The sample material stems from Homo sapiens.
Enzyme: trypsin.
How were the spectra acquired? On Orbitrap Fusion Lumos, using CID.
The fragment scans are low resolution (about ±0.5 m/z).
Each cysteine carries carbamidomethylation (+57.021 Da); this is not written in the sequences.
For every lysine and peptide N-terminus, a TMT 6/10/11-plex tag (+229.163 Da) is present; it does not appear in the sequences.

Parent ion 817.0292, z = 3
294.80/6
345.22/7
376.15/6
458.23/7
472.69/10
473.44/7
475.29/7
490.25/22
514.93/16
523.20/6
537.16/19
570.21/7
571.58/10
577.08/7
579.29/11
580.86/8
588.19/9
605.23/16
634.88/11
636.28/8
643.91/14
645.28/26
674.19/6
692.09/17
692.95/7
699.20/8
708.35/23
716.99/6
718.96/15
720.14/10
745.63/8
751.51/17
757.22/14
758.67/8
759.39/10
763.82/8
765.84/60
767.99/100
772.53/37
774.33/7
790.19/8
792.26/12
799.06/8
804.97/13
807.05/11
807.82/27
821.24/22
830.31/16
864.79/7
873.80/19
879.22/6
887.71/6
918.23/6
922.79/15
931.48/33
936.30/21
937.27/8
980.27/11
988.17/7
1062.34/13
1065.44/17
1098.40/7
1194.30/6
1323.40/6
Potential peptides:
1. RSDVQEESEGS(+79.97)DTDDNK 90%
2. RSDVQEES(+79.97)EGSDTDDNK 5%
The fragments leave the site open.
PTMs: phosphorylation on S11; Chemical formula: C88[13C]8H156N25[15N]2O45P; Precursor mass error: -1.5 ppm; Intensity explained: 40%; Bonds covered: 8 of 16; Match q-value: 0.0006; From protein: Tyrosine-protein kinase BAZ1B (BAZ1B, Q9UIG0); Neutral mass: 2448.066 Da; Residues whose order the peaks leave open: R1-D3, V4-E6, S8-S11, T13-D14
Fragment assignments (first sequence): b3++ 294.80, y1+ 376.15, b6++ 472.69, y2+ 490.25, b7++ 537.16, b3-H2O+ 570.21, y8++ or b8++ 580.86, b3+ 588.19, y3+ 605.23, b9-H2O++ or y9-H2O++ 636.28, y9++ or b9++ 645.28, b11-H3PO4++ 708.35, b11++ 757.22, b12-H3PO4++ 765.84, y5+ 821.24, b14-H3PO4++ 873.80, y6-H2O+ 918.23, y14++ or b15-H3PO4++ 931.48, y6+ 936.30, y6+ isotope 937.27, b16-H3PO4++ 988.17, y8-H3PO4+ 1062.34